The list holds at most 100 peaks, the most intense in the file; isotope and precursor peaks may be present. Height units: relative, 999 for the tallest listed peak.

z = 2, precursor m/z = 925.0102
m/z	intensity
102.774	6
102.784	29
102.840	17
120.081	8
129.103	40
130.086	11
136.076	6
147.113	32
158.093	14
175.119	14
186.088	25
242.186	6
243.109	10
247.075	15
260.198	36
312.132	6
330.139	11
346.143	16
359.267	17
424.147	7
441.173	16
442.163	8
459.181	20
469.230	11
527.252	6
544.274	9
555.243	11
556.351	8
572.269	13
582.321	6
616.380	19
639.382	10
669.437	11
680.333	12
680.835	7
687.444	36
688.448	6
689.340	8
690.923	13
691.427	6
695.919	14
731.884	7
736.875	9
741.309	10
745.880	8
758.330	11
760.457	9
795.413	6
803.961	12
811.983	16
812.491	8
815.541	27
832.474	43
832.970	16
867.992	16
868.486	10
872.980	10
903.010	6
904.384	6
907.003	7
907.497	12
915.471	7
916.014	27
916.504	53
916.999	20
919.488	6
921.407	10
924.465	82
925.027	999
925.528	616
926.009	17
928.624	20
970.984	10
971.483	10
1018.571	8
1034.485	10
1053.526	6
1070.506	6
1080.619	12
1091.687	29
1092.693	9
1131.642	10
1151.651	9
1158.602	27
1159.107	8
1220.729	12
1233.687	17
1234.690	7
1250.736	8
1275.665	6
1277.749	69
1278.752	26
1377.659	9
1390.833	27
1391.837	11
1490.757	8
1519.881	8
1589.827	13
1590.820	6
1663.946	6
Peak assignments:
- y1 +K, 147.113
- y2 +I, 260.198
- y3 +V, 359.267
- y7, 687.444
- y8 +K, 815.541
- y9 +L, 928.624
- y10 +Y, 1091.687
- y11 +E, 1220.729
- y12 +G, 1277.749
- y12++, 639.382
- y13 +L, 1390.833
- y13++, 695.919
- y14 +E, 1519.881
- y15++ +S, 803.961
- y16 +G, 1663.946
- y16++, 832.474
- y17++ +A, 867.992
- b2 +NA, 186.088
- b3 +G, 243.109
- b4 +S, 330.139
- b5 +E, 459.181
- b6 +L, 572.269
- b8 +GE, 758.330
- b9 +Y, 921.407
- b10 +L, 1034.485
- b14, 1377.659
- b14++, 689.340
- b15 +I, 1490.757
- b15++, 745.880
- b16 +V, 1589.827
- b16++, 795.413
- y1-H2O, 129.103
- y1-NH3, 130.086
- y2-H2O, 242.186
- y7-H2O, 669.437
- b4-H2O, 312.132
- b5-H2O, 441.173
- b5-NH3, 442.163
- b6-NH3, 555.243
- b8-NH3, 741.309
- b9-NH3, 904.384
- b14-H2O++, 680.333
- b15-H2O++, 736.875
- a2, 158.093
- a6, 544.274
- parent-H2O++, 916.014
- parent-NH3++, 916.504
- immonium Y, 136.076
- b14-H2O++ 13C, 680.835
- y7 13C, 688.448
- y16++ 13C, 832.970
- parent-NH3++ 13C, 916.999
- y10 13C, 1092.693
- y12 13C, 1278.752
- y13 13C, 1391.837
- b16 13C, 1590.820
Proposed peptides: {"NAGSELGEYLKGGTIVIK": "almost certain"}
PTMs: none | Chemical formula: C82H137N21O27 | Theoretical neutral mass: 1847.9993 Da | Error: +3.6 ppm | Explained intensity: 30% | Bond coverage: 15 of 17 | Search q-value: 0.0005 | Protein: Tungsten-containing formylmethanofuran dehydrogenase 2 subunit C (fwdC, P0CW43) | Protein positions: 154-171 | Species: Methanococcus maripaludis | Peptide ends: one end was not made by the enzyme

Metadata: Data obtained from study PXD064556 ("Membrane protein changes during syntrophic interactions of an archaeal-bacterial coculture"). Species listed for the study: Nitratidesulfovibrio vulgaris str. Hildenborough and Methanococcus maripaludis S2. Conditions of this sample: treatment: monoculture; material: whole cells; medium: CCMA medium, anaerobic, 37 °C; time: stationary phase. Proteins were cut into peptides with trypsin. Fragmentation: HCD; instrument: Orbitrap Exploris 480.